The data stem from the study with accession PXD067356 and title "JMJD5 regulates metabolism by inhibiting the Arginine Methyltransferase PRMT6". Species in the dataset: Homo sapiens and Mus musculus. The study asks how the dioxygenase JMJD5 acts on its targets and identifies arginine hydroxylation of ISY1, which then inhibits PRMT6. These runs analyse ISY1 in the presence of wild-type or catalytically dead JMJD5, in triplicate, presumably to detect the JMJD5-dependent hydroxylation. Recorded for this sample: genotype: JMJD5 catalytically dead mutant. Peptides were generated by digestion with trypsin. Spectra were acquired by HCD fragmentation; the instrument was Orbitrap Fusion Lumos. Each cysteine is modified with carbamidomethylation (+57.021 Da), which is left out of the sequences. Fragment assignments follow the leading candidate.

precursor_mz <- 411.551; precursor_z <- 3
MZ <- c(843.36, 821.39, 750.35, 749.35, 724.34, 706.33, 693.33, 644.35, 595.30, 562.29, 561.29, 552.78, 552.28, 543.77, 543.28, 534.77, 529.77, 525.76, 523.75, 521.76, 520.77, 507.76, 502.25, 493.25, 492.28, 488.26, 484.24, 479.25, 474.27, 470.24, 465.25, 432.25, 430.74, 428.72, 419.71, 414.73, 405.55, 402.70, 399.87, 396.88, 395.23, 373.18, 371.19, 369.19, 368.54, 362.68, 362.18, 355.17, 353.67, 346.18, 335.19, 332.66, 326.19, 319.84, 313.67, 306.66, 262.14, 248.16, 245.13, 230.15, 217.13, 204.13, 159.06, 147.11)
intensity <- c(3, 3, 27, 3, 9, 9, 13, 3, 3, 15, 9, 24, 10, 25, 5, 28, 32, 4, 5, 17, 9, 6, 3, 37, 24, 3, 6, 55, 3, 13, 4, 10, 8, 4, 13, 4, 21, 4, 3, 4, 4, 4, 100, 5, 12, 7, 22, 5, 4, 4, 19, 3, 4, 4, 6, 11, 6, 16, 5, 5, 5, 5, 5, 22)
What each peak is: 147.11 = y1 +K, 248.16 = y2 +T, 395.23 = y3 +F, 492.28 = y4 +P, 430.74 = y7²⁺ +PRD, 368.54 = y9³⁺ +SR, 373.18 = b3 +ESR, 313.67 = b5²⁺ +PR, 371.19 = b6²⁺ +D, 419.71 = b7²⁺ +P, 493.25 = b8²⁺ +F, 543.77 = b9²⁺ +T, 230.15 = y2-H2O, 474.27 = y4-H2O, 355.17 = b3-H2O, 724.34 = b6-NH3, 362.18 = b6-H2O²⁺, 362.68 = b6-NH3²⁺, 821.39 = b7-NH3, 484.24 = b8-H2O²⁺, 534.77 = b9-H2O²⁺, 405.55 = precursor-H2O³⁺, 217.13 = int. PF-CO, 245.13 = int. PF, 346.18 = int. PFT, 369.19 = int. PRD
Potential peptides:
1. ESRPRDPFTK (0.99)
Mods: none | Cleavages seen: 7 of 9 | Source protein: DNA annealing helicase and endonuclease ZRANB3 (ZRANB3, Q5FWF4) | Residues: 860-869 | Protein's organism: Homo sapiens | Observed mass: 1231.631 Da | Residues the ladder does not order: S2-R3, P4-R5